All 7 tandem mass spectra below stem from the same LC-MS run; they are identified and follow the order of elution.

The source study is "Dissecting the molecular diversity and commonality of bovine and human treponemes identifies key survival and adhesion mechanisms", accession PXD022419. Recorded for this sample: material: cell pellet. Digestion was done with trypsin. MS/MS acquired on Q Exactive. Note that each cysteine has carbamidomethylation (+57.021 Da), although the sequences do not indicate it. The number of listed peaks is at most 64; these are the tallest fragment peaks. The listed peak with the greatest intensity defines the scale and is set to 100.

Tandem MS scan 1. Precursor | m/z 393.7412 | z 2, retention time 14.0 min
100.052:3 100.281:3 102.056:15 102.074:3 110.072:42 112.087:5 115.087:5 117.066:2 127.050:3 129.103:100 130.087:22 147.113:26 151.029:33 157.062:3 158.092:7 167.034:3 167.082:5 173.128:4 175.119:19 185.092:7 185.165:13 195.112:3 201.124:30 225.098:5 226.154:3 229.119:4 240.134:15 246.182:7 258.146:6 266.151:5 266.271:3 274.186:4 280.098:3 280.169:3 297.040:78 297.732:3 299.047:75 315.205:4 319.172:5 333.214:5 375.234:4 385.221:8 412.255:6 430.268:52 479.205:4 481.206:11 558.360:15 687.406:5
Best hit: VEKPSVK
ID confidence: 99%
Not ruled out: none
Backbone bonds with an ion: 6 of 6 | Measured neutral mass: 785.468 Da
Fragment ions:
100.052 3 ?
100.281 3 ?
102.056 15 imm(E)
102.074 3 ?
110.072 42 ?
112.087 5 ?
115.087 5 ?
117.066 2 ?
127.050 3 ?
129.103 100 y_1-H2O
130.087 22 y_1-NH3
147.113 26 y_1
151.029 33 ?
157.062 3 ?
158.092 7 ?
167.034 3 ?
167.082 5 ?
173.128 4 ?
175.119 19 ?
185.092 7 ?
185.165 13 ?
195.112 3 ?
201.124 30 a_2
225.098 5 ?
226.154 3 ?
229.119 4 b_2
240.134 15 ?
246.182 7 y_2
258.146 6 ?
266.151 5 ?
266.271 3 ?
274.186 4 ?
280.098 3 ?
280.169 3 ?
297.040 78 ?
297.732 3 ?
299.047 75 ?
315.205 4 y_3-H2O
319.172 5 ?
333.214 5 y_3
375.234 4 ?
385.221 8 ?
412.255 6 y_4-H2O
430.268 52 y_4
479.205 4 ?
481.206 11 ?
558.360 15 y_5
687.406 5 y_6

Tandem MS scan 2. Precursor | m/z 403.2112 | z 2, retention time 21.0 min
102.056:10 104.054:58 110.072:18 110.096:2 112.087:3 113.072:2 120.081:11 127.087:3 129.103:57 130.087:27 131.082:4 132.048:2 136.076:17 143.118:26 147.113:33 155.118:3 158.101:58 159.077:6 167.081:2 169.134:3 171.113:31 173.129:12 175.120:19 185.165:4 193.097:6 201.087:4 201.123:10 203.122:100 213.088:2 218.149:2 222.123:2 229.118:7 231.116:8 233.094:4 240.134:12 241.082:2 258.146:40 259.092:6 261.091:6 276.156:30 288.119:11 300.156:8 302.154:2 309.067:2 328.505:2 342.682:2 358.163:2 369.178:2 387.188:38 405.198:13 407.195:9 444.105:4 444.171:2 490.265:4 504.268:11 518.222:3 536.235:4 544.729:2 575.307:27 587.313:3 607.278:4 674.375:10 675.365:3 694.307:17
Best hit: MVAVEEK
ID confidence: 99%
Not ruled out: none
Backbone bonds with an ion: 6 of 6 | Measured neutral mass: 804.408 Da
Fragment ions:
102.056 10 imm(E)
104.054 58 imm(M)
110.072 18 ?
110.096 2 ?
112.087 3 ?
113.072 2 ?
120.081 11 ?
127.087 3 ?
129.103 57 y_1-H2O
130.087 27 y_1-NH3
131.082 4 ?
132.048 2 ?
136.076 17 ?
143.118 26 VA-CO internal
147.113 33 y_1
155.118 3 ?
158.101 58 ?
159.077 6 ?
167.081 2 ?
169.134 3 ?
171.113 31 VA internal
173.129 12 ?
175.120 19 ?
185.165 4 ?
193.097 6 ?
201.087 4 ?
201.123 10 VE-CO internal
203.122 100 a_2
213.088 2 ?
218.149 2 ?
222.123 2 ?
229.118 7 VE internal
231.116 8 b_2
233.094 4 ?
240.134 12 ?
241.082 2 EE-H2O internal
258.146 40 y_2-H2O
259.092 6 EE internal
261.091 6 ?
276.156 30 y_2
288.119 11 ?
300.156 8 AVE internal
302.154 2 b_3
309.067 2 ?
328.505 2 ?
342.682 2 ?
358.163 2 VEE internal
369.178 2 ?
387.188 38 y_3-H2O
405.198 13 y_3
407.195 9 ?
444.105 4 ?
444.171 2 ?
490.265 4 ?
504.268 11 y_4
518.222 3 ?
536.235 4 ?
544.729 2 ?
575.307 27 y_5
587.313 3 ?
607.278 4 ?
674.375 10 y_6
675.365 3 ?
694.307 17 ?

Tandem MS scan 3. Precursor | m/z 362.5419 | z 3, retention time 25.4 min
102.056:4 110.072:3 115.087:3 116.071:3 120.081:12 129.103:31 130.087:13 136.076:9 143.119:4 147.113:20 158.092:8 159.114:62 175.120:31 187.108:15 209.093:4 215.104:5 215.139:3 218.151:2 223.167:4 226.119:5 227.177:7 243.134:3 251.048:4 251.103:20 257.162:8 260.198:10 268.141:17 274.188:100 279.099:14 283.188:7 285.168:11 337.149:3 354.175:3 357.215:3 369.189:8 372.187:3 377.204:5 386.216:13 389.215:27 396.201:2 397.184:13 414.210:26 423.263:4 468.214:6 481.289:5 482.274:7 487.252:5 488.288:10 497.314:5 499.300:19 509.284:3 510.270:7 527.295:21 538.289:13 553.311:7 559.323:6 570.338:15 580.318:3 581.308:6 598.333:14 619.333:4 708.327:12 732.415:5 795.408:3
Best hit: QRELAVDVR
ID confidence: 99%
Not ruled out: none
Backbone bonds with an ion: 7 of 8 | Measured neutral mass: 1084.604 Da
Fragment ions:
102.056 4 imm(E)
110.072 3 ?
115.087 3 ?
116.071 3 ?
120.081 12 ?
129.103 31 ?
130.087 13 ?
136.076 9 ?
143.119 4 ?
147.113 20 ?
158.092 8 y_1-NH3
159.114 62 ?
175.120 31 y_1
187.108 15 VD-CO internal
209.093 4 ?
215.104 5 VD internal
215.139 3 EL-CO internal
218.151 2 ?
223.167 4 ?
226.119 5 ?
227.177 7 ?
243.134 3 EL internal
251.048 4 ?
251.103 20 ?
257.162 8 y_2-NH3
260.198 10 ?
268.141 17 b_2-NH3
274.188 100 y_2
279.099 14 ?
283.188 7 ?
285.168 11 b_2
337.149 3 ?
354.175 3 ?
357.215 3 ?
369.189 8 ?
372.187 3 y_3-NH3
377.204 5 ?
386.216 13 a_3
389.215 27 y_3
396.201 2 b_3-H2O
397.184 13 b_3-NH3
414.210 26 b_3
423.263 4 ?
468.214 6 ?
481.289 5 ?
482.274 7 ?
487.252 5 ?
488.288 10 y_4
497.314 5 ?
499.300 19 a_4
509.284 3 b_4-H2O
510.270 7 b_4-NH3
527.295 21 b_4
538.289 13 ?
553.311 7 ?
559.323 6 y_5
570.338 15 a_5
580.318 3 b_5-H2O
581.308 6 b_5-NH3
598.333 14 b_5
619.333 4 ?
708.327 12 ?
732.415 5 ?
795.408 3 b_7-NH3

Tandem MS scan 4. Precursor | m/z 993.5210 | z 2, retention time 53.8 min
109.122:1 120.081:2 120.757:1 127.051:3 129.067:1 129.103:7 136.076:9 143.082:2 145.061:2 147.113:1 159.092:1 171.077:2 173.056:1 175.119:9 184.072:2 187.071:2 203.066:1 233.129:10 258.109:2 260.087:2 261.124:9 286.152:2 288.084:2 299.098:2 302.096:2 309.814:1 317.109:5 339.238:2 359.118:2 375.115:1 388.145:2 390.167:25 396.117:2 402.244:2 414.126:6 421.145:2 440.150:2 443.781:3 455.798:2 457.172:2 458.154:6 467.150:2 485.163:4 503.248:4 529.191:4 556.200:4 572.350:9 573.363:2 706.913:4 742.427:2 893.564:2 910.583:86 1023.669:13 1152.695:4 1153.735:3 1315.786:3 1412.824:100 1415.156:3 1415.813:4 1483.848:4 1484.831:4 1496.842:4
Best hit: GSGDDAAPYEIPLKGIVQR
ID confidence: 99%
Not ruled out: none
Backbone bonds with an ion: 11 of 18 | Measured neutral mass: 1985.027 Da
Fragment ions:
109.122 1 ?
120.081 2 ?
120.757 1 ?
127.051 3 b_2-H2O
129.067 1 ?
129.103 7 ?
136.076 9 imm(Y)
143.082 2 AA internal
145.061 2 b_2
147.113 1 ?
159.092 1 ?
171.077 2 ?
173.056 1 GD internal
175.119 9 y_1
184.072 2 b_3-H2O
187.071 2 DA internal
203.066 1 ?
233.129 10 PY-CO internal
258.109 2 DAA internal
260.087 2 SGD internal
261.124 9 PY internal
286.152 2 y_2-NH3
288.084 2 GDD internal
299.098 2 b_4-H2O
302.096 2 DDA internal
309.814 1 ?
317.109 5 b_4
339.238 2 PLK internal
359.118 2 GDDA internal
375.115 1 SGDD internal
388.145 2 ?
390.167 25 PYE internal
396.117 2 ?
402.244 2 y_3
414.126 6 b_5-H2O
421.145 2 ?
440.150 2 ?
443.781 3 ?
455.798 2 ?
457.172 2 ?
458.154 6 ?
467.150 2 ?
485.163 4 b_6-H2O
503.248 4 PYEI internal
529.191 4 ?
556.200 4 b_7-H2O
572.350 9 y_5
573.363 2 ?
706.913 4 y_12^2+
742.427 2 y_13^2+
893.564 2 y_8-NH3
910.583 86 y_8
1023.669 13 y_9
1152.695 4 y_10
1153.735 3 ?
1315.786 3 y_11
1412.824 100 y_12
1415.156 3 ?
1415.813 4 ?
1483.848 4 y_13
1484.831 4 ?
1496.842 4 ?

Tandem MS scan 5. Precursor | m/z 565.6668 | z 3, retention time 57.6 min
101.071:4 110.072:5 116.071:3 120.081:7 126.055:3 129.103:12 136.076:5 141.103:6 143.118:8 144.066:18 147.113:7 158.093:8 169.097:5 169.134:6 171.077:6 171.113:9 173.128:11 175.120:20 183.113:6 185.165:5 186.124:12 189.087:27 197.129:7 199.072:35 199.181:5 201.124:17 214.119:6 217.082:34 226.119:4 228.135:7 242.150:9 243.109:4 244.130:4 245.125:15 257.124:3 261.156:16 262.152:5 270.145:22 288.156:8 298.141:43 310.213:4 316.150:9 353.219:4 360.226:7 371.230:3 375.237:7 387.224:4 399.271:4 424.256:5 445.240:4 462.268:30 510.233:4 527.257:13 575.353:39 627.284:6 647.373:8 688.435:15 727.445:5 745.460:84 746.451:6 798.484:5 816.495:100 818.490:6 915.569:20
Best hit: NVQNAPVLIVSTVVNK
ID confidence: 90%
Not ruled out: none
Backbone bonds with an ion: 6 of 15 | Measured neutral mass: 1693.979 Da
Fragment ions:
101.071 4 imm(Q)
110.072 5 ?
116.071 3 ?
120.081 7 ?
126.055 3 ?
129.103 12 y_1-H2O
136.076 5 ?
141.103 6 ?
143.118 8 ?
144.066 18 ?
147.113 7 y_1
158.093 8 ?
169.097 5 ?
169.134 6 ?
171.077 6 ?
171.113 9 ?
173.128 11 ?
175.120 20 ?
183.113 6 ?
185.165 5 ?
186.124 12 a_2
189.087 27 ?
197.129 7 ?
199.072 35 ?
199.181 5 ?
201.124 17 ?
214.119 6 b_2
217.082 34 ?
226.119 4 ?
228.135 7 ?
242.150 9 ?
243.109 4 ?
244.130 4 y_2-NH3
245.125 15 ?
257.124 3 ?
261.156 16 y_2
262.152 5 ?
270.145 22 ?
288.156 8 ?
298.141 43 ?
310.213 4 ?
316.150 9 ?
353.219 4 ?
360.226 7 y_3
371.230 3 ?
375.237 7 ?
387.224 4 ?
399.271 4 ?
424.256 5 ?
445.240 4 ?
462.268 30 ?
510.233 4 b_5-NH3
527.257 13 b_5
575.353 39 ?
627.284 6 ?
647.373 8 y_6
688.435 15 ?
727.445 5 ?
745.460 84 ?
746.451 6 ?
798.484 5 ?
816.495 100 ?
818.490 6 ?
915.569 20 ?
Apparently also in the isolation window: DTVAGLISLSR, 2+, precursor 566.32. Ions: 175.120 (y_1), 217.082 (b_2), 262.152 (y_2), 316.150 (b_3), 375.237 (y_3), 462.268 (y_4), 575.353 (y_5), 688.435 (y_6), 745.460 (y_7), 816.495 (y_8), 915.569 (y_9)

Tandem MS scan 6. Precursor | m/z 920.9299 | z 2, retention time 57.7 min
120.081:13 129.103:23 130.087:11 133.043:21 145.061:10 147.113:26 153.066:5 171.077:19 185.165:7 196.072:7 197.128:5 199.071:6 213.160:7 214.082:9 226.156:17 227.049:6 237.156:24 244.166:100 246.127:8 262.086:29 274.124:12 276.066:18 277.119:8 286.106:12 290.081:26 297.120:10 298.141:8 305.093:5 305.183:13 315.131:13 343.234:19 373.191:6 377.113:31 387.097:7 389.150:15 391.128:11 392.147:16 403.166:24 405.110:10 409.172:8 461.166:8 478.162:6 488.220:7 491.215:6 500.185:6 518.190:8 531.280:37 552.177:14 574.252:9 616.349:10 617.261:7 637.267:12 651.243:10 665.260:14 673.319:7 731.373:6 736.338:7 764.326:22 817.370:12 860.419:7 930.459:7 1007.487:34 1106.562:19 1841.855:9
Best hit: GSSTCELVFEDCIVPK
ID confidence: 99%
Not ruled out: none
Backbone bonds with an ion: 9 of 15 | Measured neutral mass: 1839.845 Da
Fragment ions:
120.081 13 imm(F)
129.103 23 y_1-H2O
130.087 11 y_1-NH3
133.043 21 imm(C(cam))
145.061 10 b_2
147.113 26 y_1
153.066 5 ?
171.077 19 ?
185.165 7 ?
196.072 7 ?
197.128 5 ?
199.071 6 ?
213.160 7 ?
214.082 9 b_3-H2O
226.156 17 y_2-H2O
227.049 6 ?
237.156 24 ?
244.166 100 y_2
246.127 8 ?
262.086 29 ?
274.124 12 ?
276.066 18 ?
277.119 8 ?
286.106 12 ?
290.081 26 ?
297.120 10 ?
298.141 8 ?
305.093 5 ?
305.183 13 ?
315.131 13 b_4-H2O
343.234 19 y_3
373.191 6 CIV internal
377.113 31 ?
387.097 7 EDC-H2O internal
389.150 15 DCI internal
391.128 11 TCE internal
392.147 16 FED internal
403.166 24 CEL internal
405.110 10 EDC internal
409.172 8 ?
461.166 8 ?
478.162 6 STCE internal
488.220 7 DCIV internal
491.215 6 VFED internal
500.185 6 ?
518.190 8 EDCI internal
531.280 37 ?
552.177 14 FEDC internal
574.252 9 ?
616.349 10 y_5
617.261 7 ?
637.267 12 ?
651.243 10 ?
665.260 14 ?
673.319 7 ?
731.373 6 y_6
736.338 7 ?
764.326 22 ?
817.370 12 ?
860.419 7 y_7
930.459 7 ?
1007.487 34 y_8
1106.562 19 y_9
1841.855 9 ?

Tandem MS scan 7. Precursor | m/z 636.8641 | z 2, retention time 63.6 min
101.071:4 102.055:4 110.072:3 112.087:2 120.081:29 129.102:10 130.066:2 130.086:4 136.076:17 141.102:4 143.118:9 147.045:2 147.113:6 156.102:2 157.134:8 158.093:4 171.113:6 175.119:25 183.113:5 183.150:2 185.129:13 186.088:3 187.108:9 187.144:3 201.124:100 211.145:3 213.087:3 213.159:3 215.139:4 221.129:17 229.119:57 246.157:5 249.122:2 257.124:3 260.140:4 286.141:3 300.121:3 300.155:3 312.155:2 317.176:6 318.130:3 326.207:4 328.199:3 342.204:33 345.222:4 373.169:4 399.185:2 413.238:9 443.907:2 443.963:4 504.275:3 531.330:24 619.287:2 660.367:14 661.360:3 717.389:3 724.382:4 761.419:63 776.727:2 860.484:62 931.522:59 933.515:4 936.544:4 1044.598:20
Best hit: DILAVTESVVAR
ID confidence: 99%
Not ruled out: none
Backbone bonds with an ion: 9 of 11 | Measured neutral mass: 1271.714 Da
Fragment ions:
101.071 4 ?
102.055 4 imm(E)
110.072 3 ?
112.087 2 imm(R-NH3)
120.081 29 ?
129.102 10 ?
130.066 2 ?
130.086 4 ?
136.076 17 ?
141.102 4 ?
143.118 9 AV-CO internal
147.045 2 ?
147.113 6 ?
156.102 2 ?
157.134 8 LA-CO internal
158.093 4 y_1-NH3
171.113 6 AV internal
175.119 25 y_1
183.113 5 ?
183.150 2 ?
185.129 13 LA internal
186.088 3 ?
187.108 9 SV internal
187.144 3 ?
201.124 100 a_2
211.145 3 ?
213.087 3 ?
213.159 3 ?
215.139 4 ?
221.129 17 ?
229.119 57 b_2
246.157 5 y_2
249.122 2 ?
257.124 3 ?
260.140 4 ?
286.141 3 ?
300.121 3 TES-H2O internal
300.155 3 ?
312.155 2 ?
317.176 6 ?
318.130 3 TES internal
326.207 4 ?
328.199 3 y_3-NH3
342.204 33 b_3
345.222 4 y_3
373.169 4 ?
399.185 2 ?
413.238 9 b_4
443.907 2 ?
443.963 4 ?
504.275 3 ?
531.330 24 y_5
619.287 2 ?
660.367 14 y_6
661.360 3 ?
717.389 3 ?
724.382 4 b_7-H2O
761.419 63 y_7
776.727 2 ?
860.484 62 y_8
931.522 59 y_9
933.515 4 ?
936.544 4 ?
1044.598 20 y_10